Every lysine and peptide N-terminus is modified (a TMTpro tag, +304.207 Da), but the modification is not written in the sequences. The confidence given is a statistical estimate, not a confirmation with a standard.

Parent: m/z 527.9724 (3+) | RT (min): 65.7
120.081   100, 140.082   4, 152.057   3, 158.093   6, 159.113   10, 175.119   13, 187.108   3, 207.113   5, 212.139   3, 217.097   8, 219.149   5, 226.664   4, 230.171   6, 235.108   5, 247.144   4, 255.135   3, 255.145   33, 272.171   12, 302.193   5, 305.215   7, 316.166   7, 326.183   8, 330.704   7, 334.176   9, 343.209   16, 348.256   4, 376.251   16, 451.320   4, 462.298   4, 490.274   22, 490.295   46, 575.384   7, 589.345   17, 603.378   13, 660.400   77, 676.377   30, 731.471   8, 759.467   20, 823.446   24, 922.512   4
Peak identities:
imm F: 120.08
y(1)-NH3: 158.09
internal-SV-CO: 159.11
y(1): 175.12
internal-SV: 187.11
internal-FS-CO: 207.11
internal-FS-H2O: 217.10
internal-VF-CO: 219.15
internal-FS: 235.11
internal-VF: 247.14
y(2)-NH3: 255.15
y(2): 272.17
intact tag: 305.22
internal-FAP: 316.17
y(3)-NH3: 326.18
internal-VFS: 334.18
y(3): 343.21
a(1): 348.26
b(1): 376.25
a(2): 462.30
y(4): 490.27
b(2): 490.30
a(3): 575.38
y(5): 589.35
b(3): 603.38
b(4): 660.40
y(6): 676.38
a(5): 731.47
b(5): 759.47
y(7): 823.45
y(8): 922.51
Candidate: ANLGVFSVFAPR
Chance of being right: 0.99
Also possible: none
PTMs: only the fixed ones
Calculated monoisotopic mass: 1580.9000 Da
Share of listed intensity explained: 93%
Bonds covered: 11 of 11
Protein's organism: Homo sapiens
Precursor neutral mass: 1580.895 Da
Residues whose order the peaks leave open: none

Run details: The sample was taken from Homo sapiens. Recorded for this sample: strain: LNCaP; material: nuclear lysate. Protease: trypsin. Instrument: Orbitrap Exploris 480 (fragmentation by HCD).